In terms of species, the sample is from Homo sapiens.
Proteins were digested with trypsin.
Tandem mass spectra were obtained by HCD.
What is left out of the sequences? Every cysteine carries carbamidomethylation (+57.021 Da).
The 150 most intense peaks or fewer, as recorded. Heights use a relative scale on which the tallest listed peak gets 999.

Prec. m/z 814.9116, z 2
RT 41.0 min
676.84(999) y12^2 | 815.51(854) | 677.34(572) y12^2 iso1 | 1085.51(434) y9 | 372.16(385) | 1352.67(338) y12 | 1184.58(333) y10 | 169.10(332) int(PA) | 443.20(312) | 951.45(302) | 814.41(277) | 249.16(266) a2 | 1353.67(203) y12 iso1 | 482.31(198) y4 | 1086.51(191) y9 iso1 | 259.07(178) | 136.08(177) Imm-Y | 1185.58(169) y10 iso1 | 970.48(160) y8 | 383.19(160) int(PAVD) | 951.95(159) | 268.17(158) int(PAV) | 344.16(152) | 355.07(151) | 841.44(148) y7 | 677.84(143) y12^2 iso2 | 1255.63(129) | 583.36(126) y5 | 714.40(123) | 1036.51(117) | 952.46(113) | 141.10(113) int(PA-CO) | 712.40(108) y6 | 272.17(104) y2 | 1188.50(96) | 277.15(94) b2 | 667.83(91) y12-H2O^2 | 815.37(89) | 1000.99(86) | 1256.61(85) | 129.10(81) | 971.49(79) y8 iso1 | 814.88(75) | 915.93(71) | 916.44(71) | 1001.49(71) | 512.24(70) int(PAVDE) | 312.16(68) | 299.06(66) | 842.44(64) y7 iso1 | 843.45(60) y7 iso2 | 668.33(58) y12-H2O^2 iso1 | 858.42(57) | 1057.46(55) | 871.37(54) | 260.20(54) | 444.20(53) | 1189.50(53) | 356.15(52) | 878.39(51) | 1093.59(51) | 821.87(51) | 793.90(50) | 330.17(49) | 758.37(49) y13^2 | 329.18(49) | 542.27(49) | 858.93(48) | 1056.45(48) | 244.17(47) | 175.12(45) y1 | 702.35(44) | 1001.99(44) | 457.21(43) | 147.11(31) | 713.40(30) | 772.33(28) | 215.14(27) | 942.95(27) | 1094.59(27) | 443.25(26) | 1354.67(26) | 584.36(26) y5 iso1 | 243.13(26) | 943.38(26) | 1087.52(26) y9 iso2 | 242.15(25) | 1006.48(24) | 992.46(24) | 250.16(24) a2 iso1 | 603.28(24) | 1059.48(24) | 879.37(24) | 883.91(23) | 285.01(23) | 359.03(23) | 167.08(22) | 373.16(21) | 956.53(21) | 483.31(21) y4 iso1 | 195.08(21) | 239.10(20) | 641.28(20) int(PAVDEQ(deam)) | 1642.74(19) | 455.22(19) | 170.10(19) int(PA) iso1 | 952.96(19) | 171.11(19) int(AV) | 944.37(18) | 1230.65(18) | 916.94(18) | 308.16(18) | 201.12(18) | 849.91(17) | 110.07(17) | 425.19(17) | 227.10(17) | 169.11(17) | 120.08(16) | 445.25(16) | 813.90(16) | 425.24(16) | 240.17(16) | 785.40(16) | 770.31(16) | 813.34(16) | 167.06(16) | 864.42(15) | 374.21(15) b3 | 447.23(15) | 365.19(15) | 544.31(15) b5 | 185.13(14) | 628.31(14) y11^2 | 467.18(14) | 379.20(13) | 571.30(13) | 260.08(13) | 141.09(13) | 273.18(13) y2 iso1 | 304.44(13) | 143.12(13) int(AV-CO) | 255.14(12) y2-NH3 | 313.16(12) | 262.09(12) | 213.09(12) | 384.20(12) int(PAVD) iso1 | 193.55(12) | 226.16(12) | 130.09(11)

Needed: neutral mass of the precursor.
Neutral mass: 1627.809 Da; formula: (m/z − 1.00728) × 2.

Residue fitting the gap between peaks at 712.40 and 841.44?
The step is 129.04; glutamine (Q) with deamidation has residue mass 129.04 and matches it.

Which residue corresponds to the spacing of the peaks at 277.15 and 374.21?
For a gap of 97.06, the match is proline (P), with residue mass 97.05.

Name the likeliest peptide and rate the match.
LYPAVDEQ(deam)ETPLPR
Est. probability: 99%
Other possibilities: none close

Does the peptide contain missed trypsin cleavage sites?
None were missed.